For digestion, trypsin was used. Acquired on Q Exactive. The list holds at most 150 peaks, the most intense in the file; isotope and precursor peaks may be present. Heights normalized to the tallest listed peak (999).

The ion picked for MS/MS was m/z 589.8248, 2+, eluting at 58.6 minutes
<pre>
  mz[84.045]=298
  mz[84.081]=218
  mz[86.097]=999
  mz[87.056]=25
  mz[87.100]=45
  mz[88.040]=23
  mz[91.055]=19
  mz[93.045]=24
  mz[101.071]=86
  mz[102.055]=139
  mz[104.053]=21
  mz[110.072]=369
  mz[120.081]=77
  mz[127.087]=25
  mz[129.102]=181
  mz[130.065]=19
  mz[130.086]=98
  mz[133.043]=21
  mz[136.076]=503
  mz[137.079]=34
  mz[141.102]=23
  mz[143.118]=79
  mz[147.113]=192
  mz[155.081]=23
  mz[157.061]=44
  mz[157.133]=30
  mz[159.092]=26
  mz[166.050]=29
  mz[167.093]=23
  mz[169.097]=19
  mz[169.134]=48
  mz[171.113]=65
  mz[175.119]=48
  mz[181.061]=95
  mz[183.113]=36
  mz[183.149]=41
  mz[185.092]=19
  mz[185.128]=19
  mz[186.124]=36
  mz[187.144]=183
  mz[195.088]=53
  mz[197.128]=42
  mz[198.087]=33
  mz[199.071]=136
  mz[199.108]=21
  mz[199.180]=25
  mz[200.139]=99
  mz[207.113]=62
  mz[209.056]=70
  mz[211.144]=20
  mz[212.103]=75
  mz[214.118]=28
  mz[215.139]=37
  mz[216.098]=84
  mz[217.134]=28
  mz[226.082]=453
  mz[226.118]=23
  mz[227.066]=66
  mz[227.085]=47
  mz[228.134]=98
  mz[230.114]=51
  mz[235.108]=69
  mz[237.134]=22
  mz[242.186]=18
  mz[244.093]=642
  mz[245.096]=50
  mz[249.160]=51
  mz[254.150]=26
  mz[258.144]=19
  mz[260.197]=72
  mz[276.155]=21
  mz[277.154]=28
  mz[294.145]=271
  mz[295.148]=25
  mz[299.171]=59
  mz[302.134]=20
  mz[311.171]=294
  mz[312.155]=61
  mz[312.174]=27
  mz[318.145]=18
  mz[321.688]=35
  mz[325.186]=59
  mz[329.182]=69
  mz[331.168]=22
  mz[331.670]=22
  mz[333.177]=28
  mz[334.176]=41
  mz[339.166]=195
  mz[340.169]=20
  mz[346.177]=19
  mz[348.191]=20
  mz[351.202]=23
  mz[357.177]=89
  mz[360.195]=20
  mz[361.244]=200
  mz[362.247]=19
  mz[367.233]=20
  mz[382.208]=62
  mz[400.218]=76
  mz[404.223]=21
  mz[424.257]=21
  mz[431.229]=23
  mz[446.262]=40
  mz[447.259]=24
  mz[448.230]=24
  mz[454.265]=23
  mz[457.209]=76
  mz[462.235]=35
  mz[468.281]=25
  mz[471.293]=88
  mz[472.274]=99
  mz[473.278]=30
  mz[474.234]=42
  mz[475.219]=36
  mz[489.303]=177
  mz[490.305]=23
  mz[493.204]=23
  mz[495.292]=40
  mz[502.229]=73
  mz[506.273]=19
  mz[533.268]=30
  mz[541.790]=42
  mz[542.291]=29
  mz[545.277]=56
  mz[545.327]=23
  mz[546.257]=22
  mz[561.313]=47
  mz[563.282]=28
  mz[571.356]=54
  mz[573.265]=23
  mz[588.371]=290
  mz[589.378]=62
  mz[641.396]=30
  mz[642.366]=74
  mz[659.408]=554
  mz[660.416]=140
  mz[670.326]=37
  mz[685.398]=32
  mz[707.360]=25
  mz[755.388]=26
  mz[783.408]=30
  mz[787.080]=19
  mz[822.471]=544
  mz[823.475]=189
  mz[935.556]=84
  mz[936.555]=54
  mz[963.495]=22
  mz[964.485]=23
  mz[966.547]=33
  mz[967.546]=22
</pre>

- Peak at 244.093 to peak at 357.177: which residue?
  The spacing of 113.084 matches leucine or isoleucine (L/I), whose residue mass is 113.084.

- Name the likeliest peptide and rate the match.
  ENIYAVQTLK 99%

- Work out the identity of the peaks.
  84.045 = Imm-E-H2O, 84.081 = Imm-K-NH3, 86.097 = Imm-L/I, 87.056 = Imm-N, 87.100 = Imm-L/I isotope, 101.071 = Imm-Q, 102.055 = a1, 129.102 = y1-H2O, 130.086 = y1-NH3, 136.076 = Imm-Y, 137.079 = Imm-Y isotope, 143.118 = int AV-CO, 147.113 = y1, 171.113 = int AV, 187.144 = int TL-CO, 197.128 = int TL-H2O, 200.139 = int NI-CO, 207.113 = int YA-CO, 212.103 = int QT-H2O, 215.139 = int TL, 216.098 = a2, 226.082 = b2-H2O, 227.066 = b2-NH3, 227.085 = b2-H2O isotope, 228.134 = int NI, 230.114 = int QT, 235.108 = int YA, 242.186 = y2-H2O, 244.093 = b2, 245.096 = b2 isotope, 249.160 = int IY-CO, 260.197 = y2, 277.154 = int IY, 299.171 = int AVQ, 329.182 = a3, 334.176 = int YAV, 339.166 = b3-H2O, 340.169 = b3-H2O isotope, 348.191 = int IYA, 357.177 = b3, 361.244 = y3, 362.247 = y3 isotope, 400.218 = int AVQT, 447.259 = int IYAV, 462.235 = int NIYA, 468.281 = y8²⁺, 471.293 = y4-H2O, 472.274 = y4-NH3, 473.278 = y4-NH3 isotope, 489.303 = y4, 490.305 = y4 isotope, 502.229 = b4-H2O, 573.265 = b5-H2O, 641.396 = y6-H2O, 659.408 = y6, 660.416 = y6 isotope, 822.471 = y7, 823.475 = y7 isotope, 935.556 = y8, 936.555 = y8 isotope